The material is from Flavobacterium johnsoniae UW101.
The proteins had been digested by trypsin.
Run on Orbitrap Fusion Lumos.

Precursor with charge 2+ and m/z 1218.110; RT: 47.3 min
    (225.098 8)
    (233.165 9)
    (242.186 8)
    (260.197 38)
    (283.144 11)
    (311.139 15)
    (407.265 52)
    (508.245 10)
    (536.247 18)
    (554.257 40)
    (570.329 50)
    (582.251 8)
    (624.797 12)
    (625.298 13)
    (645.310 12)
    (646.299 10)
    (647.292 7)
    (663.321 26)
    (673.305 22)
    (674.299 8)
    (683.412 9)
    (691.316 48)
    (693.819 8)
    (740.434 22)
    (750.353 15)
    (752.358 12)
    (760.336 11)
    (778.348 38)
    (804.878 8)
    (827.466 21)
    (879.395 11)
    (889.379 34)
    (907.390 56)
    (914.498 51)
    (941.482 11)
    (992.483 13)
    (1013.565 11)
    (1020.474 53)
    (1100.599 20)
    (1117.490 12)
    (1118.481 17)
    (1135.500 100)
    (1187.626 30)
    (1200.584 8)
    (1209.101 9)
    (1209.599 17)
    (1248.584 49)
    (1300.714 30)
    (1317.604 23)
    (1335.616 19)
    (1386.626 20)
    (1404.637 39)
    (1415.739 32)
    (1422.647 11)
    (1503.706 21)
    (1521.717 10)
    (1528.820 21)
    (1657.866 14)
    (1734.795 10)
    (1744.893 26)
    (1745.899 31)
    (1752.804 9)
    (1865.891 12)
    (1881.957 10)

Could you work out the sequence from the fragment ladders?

Converting the precursor at m/z 1218.110 (2+) to neutral mass gives 2434.205 Da.

y ladder, starting at 19.018 for water plus a proton, read from the C-terminus:
y2 260.197: +241.179 = possibly K + L/I
y3 407.265: +147.068 = F
y4 570.329: +163.064 = Y
y5 683.412: +113.083 = L/I
y6 740.434: +57.022 = G
y7 827.466: +87.032 = S
y8 914.498: +87.032 = S
y9 1013.565: +99.067 = V
y10 1100.599: +87.034 = S
y11 1187.626: +87.027 = S
y12 1300.714: +113.088 = L/I
y13 1415.739: +115.025 = D
y14 1528.820: +113.081 = L/I
y15 1657.866: +129.046 = E
y16 1744.893: +87.027 = S
y17 1881.957: +137.064 = H
Last y ion to whole peptide (MH+): 553.26 = unidentified residues

b ladder, read from the N-terminal end, beginning with a proton (1.007):
b? 554.257: +553.250 = unidentified residues
b? 691.316: +137.059 = H
b? 778.348: +87.032 = S
b? 907.390: +129.042 = E
b? 1020.474: +113.084 = L/I
b? 1135.500: +115.026 = D
b? 1248.584: +113.084 = L/I
b? 1335.616: +87.032 = S
b? 1422.647: +87.031 = S
b? 1521.717: +99.070 = V
b? 1752.804: +231.087 = possibly A + C(+57.02)
b? 1865.891: +113.087 = L/I

That gives <gap 553.250>HSELDLSSVSSGLYF<gap 241.179>; these steps do not settle the rest. Any L could be I.

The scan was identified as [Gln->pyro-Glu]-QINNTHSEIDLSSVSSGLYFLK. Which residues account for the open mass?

[Gln->pyro-Glu]-QINNT weighs 553.250, for the gap of 553.250.
LK weighs 241.179, for the gap of 241.179.
The whole peptide comes to 2434.202 Da, against 2434.205 measured.

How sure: high
What each peak is: 225.098 -> HS internal | 242.186 -> y2-18 | 260.197 -> y2 | 283.144 -> YF-28 internal | 311.139 -> YF internal | 407.265 -> y3 | 536.247 -> b5-18 | 554.257 -> b5 | 570.329 -> y4 | 624.797 -> b11^2 | 625.298 -> b11^2 isotope | 663.321 -> a6 | 673.305 -> b6-18 | 683.412 -> y5 | 691.316 -> b6 | 740.434 -> y6 | 750.353 -> a7 | 752.358 -> b14-18^2 | 760.336 -> b7-18 | 778.348 -> b7 | 804.878 -> b15^2 | 827.466 -> y7 | 879.395 -> a8 | 889.379 -> b8-18 | 907.390 -> b8 | 914.498 -> y8 | 941.482 -> y17^2 | 992.483 -> a9 | 1013.565 -> y9 | 1020.474 -> b9 | 1100.599 -> y10 | 1117.490 -> b10-18 | 1118.481 -> b10-17 | 1135.500 -> b10 | 1187.626 -> y11 | 1209.101 -> precursor-18^2 | 1209.599 -> precursor-17^2 | 1248.584 -> b11 | 1300.714 -> y12 | 1317.604 -> b12-18 | 1335.616 -> b12 | 1404.637 -> b13-18 | 1415.739 -> y13 | 1422.647 -> b13 | 1503.706 -> b14-18 | 1521.717 -> b14 | 1528.820 -> y14 | 1657.866 -> y15 | 1734.795 -> b17-18 | 1744.893 -> y16 | 1745.899 -> y16 isotope | 1752.804 -> b17 | 1865.891 -> b18 | 1881.957 -> y17